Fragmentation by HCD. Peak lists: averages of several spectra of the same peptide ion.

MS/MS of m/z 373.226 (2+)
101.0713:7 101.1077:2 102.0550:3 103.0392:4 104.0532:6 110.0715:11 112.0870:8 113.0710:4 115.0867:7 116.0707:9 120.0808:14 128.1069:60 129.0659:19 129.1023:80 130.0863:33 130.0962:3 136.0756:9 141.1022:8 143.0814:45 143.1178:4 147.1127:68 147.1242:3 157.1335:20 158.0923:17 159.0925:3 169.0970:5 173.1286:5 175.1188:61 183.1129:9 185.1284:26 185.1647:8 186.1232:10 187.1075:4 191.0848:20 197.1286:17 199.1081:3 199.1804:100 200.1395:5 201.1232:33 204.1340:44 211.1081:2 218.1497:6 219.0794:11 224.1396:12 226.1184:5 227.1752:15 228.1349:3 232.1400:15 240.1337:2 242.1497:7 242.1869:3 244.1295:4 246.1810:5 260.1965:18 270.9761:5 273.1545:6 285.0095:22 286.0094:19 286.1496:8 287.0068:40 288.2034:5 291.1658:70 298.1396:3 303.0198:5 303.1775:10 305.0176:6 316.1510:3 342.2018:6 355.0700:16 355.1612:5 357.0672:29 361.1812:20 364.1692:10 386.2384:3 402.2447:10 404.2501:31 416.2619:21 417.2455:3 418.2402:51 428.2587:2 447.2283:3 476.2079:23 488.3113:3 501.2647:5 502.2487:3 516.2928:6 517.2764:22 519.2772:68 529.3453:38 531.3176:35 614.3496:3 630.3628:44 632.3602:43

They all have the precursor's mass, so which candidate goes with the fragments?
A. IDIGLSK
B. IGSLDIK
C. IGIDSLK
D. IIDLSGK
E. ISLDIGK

Select D (IIDLSGK). Ion matches (b and y): 4 for A, 4 for B, 3 for C, 8 for D and 4 for E.

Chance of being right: 85%
Runners-up: LLDSLGK (confidence 15%)
Peak identities for the first candidate: 101.11 immonium K, 129.10 y1-H2O, 130.09 y1-NH3, 147.11 y1, 186.12 y2-H2O, 187.11 y2-NH3, 199.18 a2, 204.13 y2, 227.18 b2, 273.15 y3-H2O, 291.17 y3, 298.14 int(DLS-H2O), 316.15 int(DLS), 342.20 b3, 386.24 y4-H2O, 404.25 y4, 501.26 y5-H2O, 502.25 y5-NH3, 519.28 y5, 614.35 y6-H2O, 632.36 y6